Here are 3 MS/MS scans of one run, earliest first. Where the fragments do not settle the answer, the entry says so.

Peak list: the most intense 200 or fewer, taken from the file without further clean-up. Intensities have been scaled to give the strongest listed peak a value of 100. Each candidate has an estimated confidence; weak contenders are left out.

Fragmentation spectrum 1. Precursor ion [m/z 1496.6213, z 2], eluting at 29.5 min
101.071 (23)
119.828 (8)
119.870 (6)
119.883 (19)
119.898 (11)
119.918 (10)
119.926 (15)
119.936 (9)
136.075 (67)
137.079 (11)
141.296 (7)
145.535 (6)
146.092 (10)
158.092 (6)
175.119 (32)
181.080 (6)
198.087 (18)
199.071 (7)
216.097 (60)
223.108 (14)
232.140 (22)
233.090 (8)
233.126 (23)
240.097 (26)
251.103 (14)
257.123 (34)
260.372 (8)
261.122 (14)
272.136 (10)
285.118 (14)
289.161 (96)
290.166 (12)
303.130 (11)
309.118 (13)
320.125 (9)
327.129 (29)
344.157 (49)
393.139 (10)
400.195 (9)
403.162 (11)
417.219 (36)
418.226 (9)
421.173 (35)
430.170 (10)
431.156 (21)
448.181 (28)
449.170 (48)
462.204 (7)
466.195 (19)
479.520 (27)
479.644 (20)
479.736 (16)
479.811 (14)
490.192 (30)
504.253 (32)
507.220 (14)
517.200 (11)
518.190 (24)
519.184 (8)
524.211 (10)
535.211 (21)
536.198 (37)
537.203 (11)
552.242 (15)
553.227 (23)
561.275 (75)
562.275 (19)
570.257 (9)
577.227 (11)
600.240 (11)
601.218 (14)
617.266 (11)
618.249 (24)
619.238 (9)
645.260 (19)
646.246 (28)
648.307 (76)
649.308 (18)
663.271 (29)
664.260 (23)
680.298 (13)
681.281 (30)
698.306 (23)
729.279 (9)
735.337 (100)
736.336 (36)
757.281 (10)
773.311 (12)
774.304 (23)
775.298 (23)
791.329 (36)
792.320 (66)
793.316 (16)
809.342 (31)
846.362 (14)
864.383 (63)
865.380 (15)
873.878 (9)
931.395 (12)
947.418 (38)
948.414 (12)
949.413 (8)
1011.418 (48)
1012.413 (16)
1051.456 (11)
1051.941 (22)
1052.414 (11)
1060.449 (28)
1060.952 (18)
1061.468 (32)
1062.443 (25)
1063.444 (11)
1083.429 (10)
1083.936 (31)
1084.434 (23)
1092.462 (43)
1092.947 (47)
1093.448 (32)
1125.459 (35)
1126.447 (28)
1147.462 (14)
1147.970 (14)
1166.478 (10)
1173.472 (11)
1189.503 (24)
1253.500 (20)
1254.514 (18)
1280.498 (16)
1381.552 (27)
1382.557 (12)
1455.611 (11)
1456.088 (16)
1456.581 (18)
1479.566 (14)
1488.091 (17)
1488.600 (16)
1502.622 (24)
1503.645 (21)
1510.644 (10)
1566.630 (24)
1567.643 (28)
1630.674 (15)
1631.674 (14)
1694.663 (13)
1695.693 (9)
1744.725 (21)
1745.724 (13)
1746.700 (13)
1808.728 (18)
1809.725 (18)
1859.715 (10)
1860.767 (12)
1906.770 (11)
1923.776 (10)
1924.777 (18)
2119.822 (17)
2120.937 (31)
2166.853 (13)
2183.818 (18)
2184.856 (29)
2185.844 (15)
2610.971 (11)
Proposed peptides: {"QSSYSQQPYNNQGQ[+0.9840]QQNM[+15.9949]ESSGSQGGR": 0.40, "QSSYSQQPYNNQGQQ[+0.9840]QNM[+15.9949]ESSGSQGGR": 0.35, "QSSYSQQPYNNQGQQQN[+0.9840]M[+15.9949]ESSGSQGGR": 0.10, "QSSYSQQPYNN[+0.9840]QGQQQNM[+15.9949]ESSGSQGGR": 0.05}
The fragments leave the site open.
Identified fragments (first sequence):
y1 +R: 175.119
y2 +G: 232.140
y3 +G: 289.161
y4 +Q: 417.219
y5 +S: 504.253
y6 +G: 561.275
y7 +S: 648.307
y8 +S: 735.337
y9 +E: 864.383
y10 +M[+15.9949]: 1011.418
y11 +N: 1125.459
y15: 1567.643
y16 +Q: 1695.693
y18 +NN: 1923.776
y20^2 +PY: 1092.462
b2 +QS: 216.097
b3 +S: 303.130
b4 +Y: 466.195
b5 +S: 553.227
b6 +Q: 681.281
b7 +Q: 809.342
y1-NH3: 158.092
y3-NH3: 272.136
y4-NH3: 400.195
y9-H2O: 846.362
y10-CH4SO: 947.418
y11-CH4SO: 1061.468
y15-CH4SO: 1503.645
y18-NH3: 1906.770
y20-NH3: 2166.853
y20-CH4SO^2: 1060.449
y20-NH3^2: 1083.936
b2-H2O: 198.087
b2-NH3: 199.071
b3-H2O: 285.118
b4-H2O: 448.181
b4-NH3: 449.170
b5-H2O: 535.211
b5-NH3: 536.198
b6-H2O: 663.271
b6-NH3: 664.260
b7-H2O: 791.329
b7-NH3: 792.320
b9-H2O: 1051.456
b10-NH3: 1166.478
a1: 101.071
precursor-NH3^2: 1488.091
int(SY-CO): 223.108
int(SY-H2O): 233.090
int(PY-CO): 233.126
int(SY): 251.103
int(QQ): 257.123
int(PY): 261.122
int(SQQ): 344.157
int(YSQQ): 507.220
int(QNM[+15.9949]E): 519.184
int(PYNNQ): 617.266
immonium Y: 136.075
immonium Y isotope: 137.079
y3 isotope: 290.166
y4 isotope: 418.226
b5-NH3 isotope: 537.203
y6 isotope: 562.275
y7 isotope: 649.308
y8 isotope: 736.336
y9 isotope: 865.380
y10-CH4SO isotope: 948.414
y10-CH4SO 2nd isotope: 949.413
y10 isotope: 1012.413
y20-CH4SO^2 isotope: 1060.952
y20-NH3^2 isotope: 1084.434
precursor-NH3^2 isotope: 1488.600
y18 isotope: 1924.777

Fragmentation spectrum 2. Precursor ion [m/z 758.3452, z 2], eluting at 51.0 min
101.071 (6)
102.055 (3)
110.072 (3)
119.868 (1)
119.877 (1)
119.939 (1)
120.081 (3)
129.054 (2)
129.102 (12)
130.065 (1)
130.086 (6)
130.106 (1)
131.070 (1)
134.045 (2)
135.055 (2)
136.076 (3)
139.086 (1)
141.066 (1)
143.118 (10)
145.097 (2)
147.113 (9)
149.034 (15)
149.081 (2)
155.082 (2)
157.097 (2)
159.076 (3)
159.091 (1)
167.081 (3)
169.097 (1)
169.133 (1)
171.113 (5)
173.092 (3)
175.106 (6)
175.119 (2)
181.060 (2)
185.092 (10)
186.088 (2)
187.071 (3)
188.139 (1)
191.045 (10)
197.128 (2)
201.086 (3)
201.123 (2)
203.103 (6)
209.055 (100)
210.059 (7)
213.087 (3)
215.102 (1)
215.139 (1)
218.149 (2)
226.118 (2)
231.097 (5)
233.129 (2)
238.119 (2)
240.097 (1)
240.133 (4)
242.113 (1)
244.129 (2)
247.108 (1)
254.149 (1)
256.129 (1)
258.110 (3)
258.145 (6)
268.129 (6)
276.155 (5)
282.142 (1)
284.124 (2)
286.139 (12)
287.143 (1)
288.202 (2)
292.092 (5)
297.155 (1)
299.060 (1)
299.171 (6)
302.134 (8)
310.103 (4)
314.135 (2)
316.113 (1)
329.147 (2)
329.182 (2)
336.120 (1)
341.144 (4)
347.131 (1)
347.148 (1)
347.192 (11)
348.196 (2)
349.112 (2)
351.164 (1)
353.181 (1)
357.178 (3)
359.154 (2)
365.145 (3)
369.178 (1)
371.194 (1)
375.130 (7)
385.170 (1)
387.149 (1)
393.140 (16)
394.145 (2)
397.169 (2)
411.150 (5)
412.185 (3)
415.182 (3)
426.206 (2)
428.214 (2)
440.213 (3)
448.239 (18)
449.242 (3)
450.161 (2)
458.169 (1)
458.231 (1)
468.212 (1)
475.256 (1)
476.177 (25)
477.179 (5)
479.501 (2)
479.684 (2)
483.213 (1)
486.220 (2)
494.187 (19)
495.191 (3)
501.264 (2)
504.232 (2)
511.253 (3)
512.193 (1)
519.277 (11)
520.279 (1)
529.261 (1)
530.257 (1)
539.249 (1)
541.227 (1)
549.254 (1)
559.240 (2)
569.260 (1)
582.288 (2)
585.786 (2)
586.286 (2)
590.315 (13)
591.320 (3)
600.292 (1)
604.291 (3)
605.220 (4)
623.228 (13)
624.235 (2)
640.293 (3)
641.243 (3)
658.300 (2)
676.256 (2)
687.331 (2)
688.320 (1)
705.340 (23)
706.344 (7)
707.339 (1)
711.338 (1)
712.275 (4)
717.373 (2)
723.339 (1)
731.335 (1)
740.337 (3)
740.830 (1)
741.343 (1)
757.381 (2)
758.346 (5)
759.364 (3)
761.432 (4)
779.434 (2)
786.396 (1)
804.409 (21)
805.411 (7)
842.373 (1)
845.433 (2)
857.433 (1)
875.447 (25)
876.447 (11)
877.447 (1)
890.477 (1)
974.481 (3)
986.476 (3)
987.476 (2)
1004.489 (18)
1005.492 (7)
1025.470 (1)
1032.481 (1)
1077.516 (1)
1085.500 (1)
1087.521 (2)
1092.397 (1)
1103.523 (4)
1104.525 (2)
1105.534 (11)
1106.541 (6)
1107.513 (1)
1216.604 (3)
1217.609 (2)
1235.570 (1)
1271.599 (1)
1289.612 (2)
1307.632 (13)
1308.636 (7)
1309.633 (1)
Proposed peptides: {"GETTTEAVDAATAEK + a sodium ion in place of a proton (+21.982 Da) (site open)": 0.90}
Identified fragments:
y1 +K: 147.113
y2 +E: 276.155
y3 +A: 347.192
y4 +T: 448.239
y5 +A: 519.277
y6 +A: 590.315
y7 +D: 705.340
y8 +V: 804.409
y9 +A: 875.447
y10 +E: 1004.489
y11 +T: 1105.534
y13 +TT: 1307.632
b2 +GE[+21.9819]: 209.055
b3 +T: 310.103
b4 +T: 411.150
b5 +T: 512.193
b6 +E: 641.243
b7 +A: 712.275
y1-H2O: 129.102
y1-NH3: 130.086
y2-H2O: 258.145
y3-H2O: 329.182
y5-H2O: 501.264
y7-H2O: 687.331
y7-NH3: 688.320
y8-H2O: 786.396
y9-H2O: 857.433
y10-H2O: 986.476
y11-H2O: 1087.521
y13-H2O: 1289.612
b2-H2O: 191.045
b3-H2O: 292.092
b4-H2O: 393.140
b5-H2O: 494.187
b6-H2O: 623.228
a2: 181.060
precursor^2: 758.346
int(AV-CO): 143.118
int(AT-CO): 145.097
int(AT-H2O): 155.082
int(DA-CO): 159.076
int(AV): 171.113
int(AT): 173.092
int(TT-CO): 175.106
int(TT-H2O): 185.092
int(DA): 187.071
int(EA): 201.086
int(TT): 203.103
int(TE-H2O): 213.087
int(VD): 215.102
int(AAT-H2O): 226.118
int(TE): 231.097
int(AAT): 244.129
int(DAA): 258.110
int(TEA-H2O): 284.124
int(AVD): 286.139
int(TEA): 302.134
int(AVDA): 357.178
int(DAAT): 359.154
int(EAVD): 415.182
immonium E: 102.055
y1-H2O isotope: 130.106
b2 isotope: 210.059
int(AVD) isotope: 287.143
y3 isotope: 348.196
b4-H2O isotope: 394.145
y4 isotope: 449.242
b5-H2O isotope: 495.191
y5 isotope: 520.279
y6 isotope: 591.320
b6-H2O isotope: 624.235
y7 isotope: 706.344
y8 isotope: 805.411
y9 isotope: 876.447
y9 2nd isotope: 877.447
y10-H2O isotope: 987.476
y10 isotope: 1005.492
y11 isotope: 1106.541
y13 isotope: 1308.636
y13 2nd isotope: 1309.633

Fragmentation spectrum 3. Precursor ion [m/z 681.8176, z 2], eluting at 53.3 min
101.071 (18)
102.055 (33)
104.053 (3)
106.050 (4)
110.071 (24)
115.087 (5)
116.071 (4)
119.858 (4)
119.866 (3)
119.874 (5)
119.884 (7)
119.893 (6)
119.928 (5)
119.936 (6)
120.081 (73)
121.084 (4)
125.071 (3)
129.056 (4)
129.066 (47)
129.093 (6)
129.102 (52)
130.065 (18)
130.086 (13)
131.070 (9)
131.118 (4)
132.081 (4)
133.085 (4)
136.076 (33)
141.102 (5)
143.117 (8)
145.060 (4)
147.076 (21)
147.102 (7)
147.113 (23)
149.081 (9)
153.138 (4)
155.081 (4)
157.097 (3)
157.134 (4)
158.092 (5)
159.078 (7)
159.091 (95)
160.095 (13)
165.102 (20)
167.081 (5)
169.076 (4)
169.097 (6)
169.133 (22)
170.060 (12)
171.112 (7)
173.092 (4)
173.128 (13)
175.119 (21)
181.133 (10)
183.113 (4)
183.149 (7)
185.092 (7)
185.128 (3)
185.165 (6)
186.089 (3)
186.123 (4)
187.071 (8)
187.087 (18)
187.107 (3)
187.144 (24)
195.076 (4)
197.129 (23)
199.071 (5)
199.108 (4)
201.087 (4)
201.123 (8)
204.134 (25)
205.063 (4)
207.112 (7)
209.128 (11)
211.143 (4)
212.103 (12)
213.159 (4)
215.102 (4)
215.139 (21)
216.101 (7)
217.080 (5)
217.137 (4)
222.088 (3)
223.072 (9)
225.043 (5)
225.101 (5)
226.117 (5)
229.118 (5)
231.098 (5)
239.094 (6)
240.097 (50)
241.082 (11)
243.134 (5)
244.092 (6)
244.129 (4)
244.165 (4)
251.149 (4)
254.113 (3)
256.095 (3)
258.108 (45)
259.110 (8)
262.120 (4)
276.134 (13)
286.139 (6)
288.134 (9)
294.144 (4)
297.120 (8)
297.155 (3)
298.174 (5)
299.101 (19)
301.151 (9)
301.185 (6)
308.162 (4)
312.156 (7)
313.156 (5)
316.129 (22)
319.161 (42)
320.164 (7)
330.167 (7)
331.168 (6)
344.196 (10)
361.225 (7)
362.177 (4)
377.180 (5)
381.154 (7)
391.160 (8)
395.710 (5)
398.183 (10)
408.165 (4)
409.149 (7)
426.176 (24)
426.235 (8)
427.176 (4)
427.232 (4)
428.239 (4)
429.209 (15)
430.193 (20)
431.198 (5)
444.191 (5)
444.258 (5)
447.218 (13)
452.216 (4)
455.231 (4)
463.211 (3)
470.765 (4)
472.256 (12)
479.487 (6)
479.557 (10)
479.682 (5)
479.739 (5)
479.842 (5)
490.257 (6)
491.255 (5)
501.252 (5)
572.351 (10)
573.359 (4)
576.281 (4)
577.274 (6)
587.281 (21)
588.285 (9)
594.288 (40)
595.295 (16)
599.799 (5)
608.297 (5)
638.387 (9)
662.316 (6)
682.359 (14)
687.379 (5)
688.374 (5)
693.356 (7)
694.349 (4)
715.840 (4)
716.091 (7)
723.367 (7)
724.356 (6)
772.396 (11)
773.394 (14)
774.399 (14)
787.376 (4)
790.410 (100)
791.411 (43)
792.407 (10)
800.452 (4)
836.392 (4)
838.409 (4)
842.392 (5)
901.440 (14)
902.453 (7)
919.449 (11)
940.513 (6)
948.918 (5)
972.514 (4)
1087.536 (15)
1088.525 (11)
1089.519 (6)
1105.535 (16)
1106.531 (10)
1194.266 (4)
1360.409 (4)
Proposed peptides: {"EQWEPVFQN[+0.9840]GK": 0.99}
Identified fragments:
y1 +K: 147.113
y2 +G: 204.134
y3 +N[+0.9840]: 319.161
y4 +Q: 447.218
y5 +F: 594.288
y6 +V: 693.356
y7 +P: 790.410
y7^2: 395.710
y8 +E: 919.449
y9 +W: 1105.535
b2 +EQ: 258.108
b3 +W: 444.191
y1-H2O: 129.102
y1-NH3: 130.086
y2-H2O: 186.123
y2-NH3: 187.107
y3-H2O: 301.151
y4-H2O: 429.209
y4-NH3: 430.193
y8-H2O: 901.440
y10-H2O^2: 608.297
b2-H2O: 240.097
b2-NH3: 241.082
b3-H2O: 426.176
a1: 102.055
int(PV-CO): 169.133
int(PV): 197.129
int(QN[+0.9840]): 244.092
int(FQ): 276.134
int(WE-CO): 288.134
int(WE): 316.129
int(PVF): 344.196
int(FQN[+0.9840]): 391.160
int(PVFQ): 472.256
int(PVFQN[+0.9840]): 587.281
immonium Q: 101.071
immonium F: 120.081
immonium W: 159.091
immonium F isotope: 121.084
immonium W isotope: 160.095
b2 isotope: 259.110
y3 isotope: 320.164
b3-H2O isotope: 427.176
y4-NH3 isotope: 431.198
int(PVFQN[+0.9840]) isotope: 588.285
y5 isotope: 595.295
y7 isotope: 791.411
y7 2nd isotope: 792.407
y9 isotope: 1106.531

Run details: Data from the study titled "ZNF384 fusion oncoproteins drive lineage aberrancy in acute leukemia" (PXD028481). Sampled organism(s): Homo sapiens. RIME: chromatin immunoprecipitation on beads, overnight on-bead trypsin digestion plus a second 4 h digest, C18 cleanup; Dionex Ultimate 3000 UHPLC with Q Exactive, top-10 DDA HCD. Digest: trypsin. The peptide ions were fragmented by HCD; the mass spectrometer was Q Exactive.